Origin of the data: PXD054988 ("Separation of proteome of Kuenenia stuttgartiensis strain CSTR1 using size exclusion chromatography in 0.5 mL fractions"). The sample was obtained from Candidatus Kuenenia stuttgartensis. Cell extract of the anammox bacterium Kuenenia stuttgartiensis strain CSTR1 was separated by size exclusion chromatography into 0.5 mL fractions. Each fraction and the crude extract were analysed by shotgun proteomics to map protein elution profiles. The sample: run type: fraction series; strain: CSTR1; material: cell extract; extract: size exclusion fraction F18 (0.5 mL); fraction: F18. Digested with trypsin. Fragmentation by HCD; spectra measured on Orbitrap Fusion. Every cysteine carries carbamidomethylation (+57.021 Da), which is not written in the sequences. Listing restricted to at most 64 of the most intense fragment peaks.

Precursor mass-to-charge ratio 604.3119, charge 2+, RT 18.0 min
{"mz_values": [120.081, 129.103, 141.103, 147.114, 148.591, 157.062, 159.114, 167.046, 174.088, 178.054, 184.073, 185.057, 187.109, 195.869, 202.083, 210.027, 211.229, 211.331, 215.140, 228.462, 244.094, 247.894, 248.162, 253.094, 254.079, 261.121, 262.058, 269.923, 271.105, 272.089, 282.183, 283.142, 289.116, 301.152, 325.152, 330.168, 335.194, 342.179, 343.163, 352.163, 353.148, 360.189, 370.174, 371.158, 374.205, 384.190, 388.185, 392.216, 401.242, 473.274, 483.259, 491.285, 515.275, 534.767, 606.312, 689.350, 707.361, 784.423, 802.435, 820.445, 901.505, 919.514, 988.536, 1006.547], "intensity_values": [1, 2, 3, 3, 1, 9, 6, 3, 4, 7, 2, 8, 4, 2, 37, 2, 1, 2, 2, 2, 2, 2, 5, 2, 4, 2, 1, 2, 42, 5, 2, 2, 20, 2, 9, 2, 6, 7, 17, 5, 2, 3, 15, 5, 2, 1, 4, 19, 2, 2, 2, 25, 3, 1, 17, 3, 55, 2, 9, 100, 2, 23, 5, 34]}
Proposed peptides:
- SNSVLTDVGSTK (prob. 99%)
Mods: none; Formula: C49H86N14O21; Calculated monoisotopic mass: 1206.6092 Da; Precursor mass error: +0.0 ppm; Bonds covered: 10 of 11; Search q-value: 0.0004; Source protein: Prephenate dehydrogenase (PheA, Q1Q6R0); Position in protein: 90-101; Precursor neutral mass: 1206.609 Da
Peak assignments:
- y1, 147.114
- y2, 248.162
- y3, 335.194
- y4, 392.216
- y5, 491.285
- y6, 606.312
- y7, 707.361
- y8, 820.445
- y9, 919.514
- y10, 1006.547
- b2, 202.083
- b3, 289.116
- b4, 388.185
- y1-H2O, 129.103
- y4-H2O, 374.205
- y5-H2O, 473.274
- y7-H2O, 689.350
- y8-H2O, 802.435
- y9-H2O, 901.505
- y10-H2O, 988.536
- b2-H2O, 184.073
- b2-NH3, 185.057
- b3-H2O, 271.105
- b3-NH3, 272.089
- b4-H2O, 370.174
- b4-NH3, 371.158
- b5-H2O, 483.259
- a2, 174.088
- a3, 261.121
- a4, 360.189
- internal SV-CO, 159.114
- internal SV, 187.109
- internal LT, 215.140
- internal NSV-H2O, 283.142
- internal NSV, 301.152
- internal LTD, 330.168
- internal SVLT, 401.242